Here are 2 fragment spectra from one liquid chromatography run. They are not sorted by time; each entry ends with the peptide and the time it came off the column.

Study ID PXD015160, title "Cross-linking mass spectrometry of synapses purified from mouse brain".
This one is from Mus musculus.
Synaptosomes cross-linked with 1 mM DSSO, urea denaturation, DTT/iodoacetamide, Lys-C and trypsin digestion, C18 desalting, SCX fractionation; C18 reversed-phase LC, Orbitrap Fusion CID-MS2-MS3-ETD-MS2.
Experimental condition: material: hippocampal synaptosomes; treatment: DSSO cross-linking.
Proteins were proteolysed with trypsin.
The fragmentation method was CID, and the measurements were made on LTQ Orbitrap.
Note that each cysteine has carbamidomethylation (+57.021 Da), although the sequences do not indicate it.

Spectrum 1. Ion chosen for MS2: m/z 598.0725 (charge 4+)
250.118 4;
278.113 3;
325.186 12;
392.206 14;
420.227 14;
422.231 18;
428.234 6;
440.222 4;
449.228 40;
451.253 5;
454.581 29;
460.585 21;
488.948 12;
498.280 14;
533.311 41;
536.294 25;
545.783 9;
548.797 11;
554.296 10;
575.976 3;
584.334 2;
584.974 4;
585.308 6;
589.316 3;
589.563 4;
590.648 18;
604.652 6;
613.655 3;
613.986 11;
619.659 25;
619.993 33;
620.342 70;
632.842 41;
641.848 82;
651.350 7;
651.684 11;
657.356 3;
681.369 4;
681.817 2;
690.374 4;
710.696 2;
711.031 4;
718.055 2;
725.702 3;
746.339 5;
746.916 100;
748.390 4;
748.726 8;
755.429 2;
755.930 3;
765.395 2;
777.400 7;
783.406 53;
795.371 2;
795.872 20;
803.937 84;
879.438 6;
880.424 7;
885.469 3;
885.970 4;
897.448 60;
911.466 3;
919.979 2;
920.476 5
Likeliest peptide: RPFERLPAEVSPINYSLCLK 0.99
Annotation:
* 746.916 = b13++
* 803.937 = b14++
* 641.848 = b11++
* 620.342 = y5
* 897.448 = y7
* 783.406 = y6
* 632.842 = b11-H2O++
* 533.311 = y4
* 449.228 = y7++
* 619.993 = b16+++ M+1
* 536.294 = b14+++
* 619.659 = b16+++
* 460.585 = b12+++
* 590.648 = b15+++
* 392.206 = y6++
* 420.227 = y3
* 498.280 = b13+++
* 325.186 = int PIN
* 548.797 = b9++
* 554.296 = y9++
* 545.783 = y9-NH3++
* 748.726 = b19+++ M+1
* 880.424 = y7-NH3
* 879.438 = y7-H2O
* 428.234 = b11+++
* 920.476 = b16-NH3++
* 681.369 = b12-H2O++
* 690.374 = b12++
* 885.970 = b15++ M+1
* 440.222 = y7-H2O++
* 250.118 = int NY-CO
* 711.031 = b18+++ M+1
* 748.390 = b19+++
* 885.469 = b15++
* 278.113 = int NY
* 657.356 = b17+++
* 765.395 = y6-H2O
* 919.979 = b16-H2O++
* 710.696 = b18+++
tR = 116.3 min

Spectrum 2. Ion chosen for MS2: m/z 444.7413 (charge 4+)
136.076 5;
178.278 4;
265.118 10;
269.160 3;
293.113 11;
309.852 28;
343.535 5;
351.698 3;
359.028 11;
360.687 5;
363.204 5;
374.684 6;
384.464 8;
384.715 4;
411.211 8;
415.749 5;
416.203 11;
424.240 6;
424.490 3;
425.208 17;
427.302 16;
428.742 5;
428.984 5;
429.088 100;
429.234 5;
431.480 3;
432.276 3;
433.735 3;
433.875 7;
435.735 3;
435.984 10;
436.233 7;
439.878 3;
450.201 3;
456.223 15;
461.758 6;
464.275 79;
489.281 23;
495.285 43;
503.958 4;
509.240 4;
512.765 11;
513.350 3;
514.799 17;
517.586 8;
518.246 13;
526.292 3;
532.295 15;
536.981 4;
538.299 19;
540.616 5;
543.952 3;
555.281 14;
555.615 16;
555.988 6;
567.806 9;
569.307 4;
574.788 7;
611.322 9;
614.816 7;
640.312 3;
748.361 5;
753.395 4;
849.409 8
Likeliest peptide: YQ(deam)DRLATPGLM(ox)IRPK 0.90
Annotation:
* 464.275 = y8++
* 495.285 = y13+++
* 309.852 = y8+++
* 538.299 = y14+++
* 425.208 = b7++
* 514.799 = y9++
* 416.203 = b7-H2O++
* 293.113 = b2
* 265.118 = a2
* 849.409 = b7
* 374.684 = b6++
* 136.076 = Y immonium
* 343.535 = y9+++
* 415.749 = y7++
* 428.742 = precursor-CH4SO++++
* 748.361 = b6
* 513.350 = y4
* 432.276 = y8-CH4SO++
* 543.952 = b14+++
tR = 70.8 min